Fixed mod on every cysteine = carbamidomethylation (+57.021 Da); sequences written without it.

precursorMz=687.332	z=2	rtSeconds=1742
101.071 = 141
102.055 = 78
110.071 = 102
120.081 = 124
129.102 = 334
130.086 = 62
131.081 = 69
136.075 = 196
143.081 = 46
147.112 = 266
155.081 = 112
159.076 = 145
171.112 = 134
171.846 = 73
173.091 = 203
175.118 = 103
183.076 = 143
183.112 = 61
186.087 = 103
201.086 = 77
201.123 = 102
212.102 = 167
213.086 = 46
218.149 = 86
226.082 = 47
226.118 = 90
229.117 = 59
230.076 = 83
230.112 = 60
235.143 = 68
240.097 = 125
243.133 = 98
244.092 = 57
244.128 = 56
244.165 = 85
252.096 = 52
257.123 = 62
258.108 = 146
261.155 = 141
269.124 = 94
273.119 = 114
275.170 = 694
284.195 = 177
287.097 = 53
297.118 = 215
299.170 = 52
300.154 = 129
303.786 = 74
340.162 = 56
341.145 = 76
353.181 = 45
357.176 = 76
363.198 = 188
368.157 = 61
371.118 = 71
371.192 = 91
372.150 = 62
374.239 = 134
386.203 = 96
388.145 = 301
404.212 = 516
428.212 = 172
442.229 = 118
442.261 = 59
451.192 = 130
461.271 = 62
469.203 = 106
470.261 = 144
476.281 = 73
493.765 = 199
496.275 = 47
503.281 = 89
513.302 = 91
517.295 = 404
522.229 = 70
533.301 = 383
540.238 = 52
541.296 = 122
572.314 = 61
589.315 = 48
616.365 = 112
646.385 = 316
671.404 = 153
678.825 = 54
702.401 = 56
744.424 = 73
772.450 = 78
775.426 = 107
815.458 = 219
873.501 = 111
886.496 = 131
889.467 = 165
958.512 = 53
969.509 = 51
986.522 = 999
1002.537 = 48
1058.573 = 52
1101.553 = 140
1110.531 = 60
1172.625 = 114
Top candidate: TGNDPNELGLSTR (0.99)
Mods: none
Molecular formula: C55H92N18O23
Theoretical neutral mass: 1372.6583 Da
Bond coverage: 10 of 12
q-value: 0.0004
Source protein: Uncharacterized protein LOC116307413 (LOC116307413, A0A6P8J6K9)
Residues whose order the peaks leave open: T1-G2, S11-T12
Peak identities: 102.055 -> imm(E), 131.081 -> a2, 159.076 -> b2, 175.118 -> y1, 273.119 -> b3, 284.195 -> int LGL, 287.097 -> int GND, 300.154 -> int ELG, 341.145 -> int PNE, 357.176 -> int NEL, 363.198 -> y3, 371.118 -> b4-NH3, 388.145 -> b4, 476.281 -> y4, 493.765 -> y9++, 533.301 -> y5, 646.385 -> y6, 678.825 -> prec-NH3++, 775.426 -> y7, 889.467 -> y8, 986.522 -> y9, 1101.553 -> y10

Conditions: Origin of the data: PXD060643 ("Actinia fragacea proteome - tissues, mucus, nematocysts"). Derived from Actinia fragacea. Enzyme: trypsin. Peptides were fragmented with HCD and the spectra were recorded on Q Exactive HF.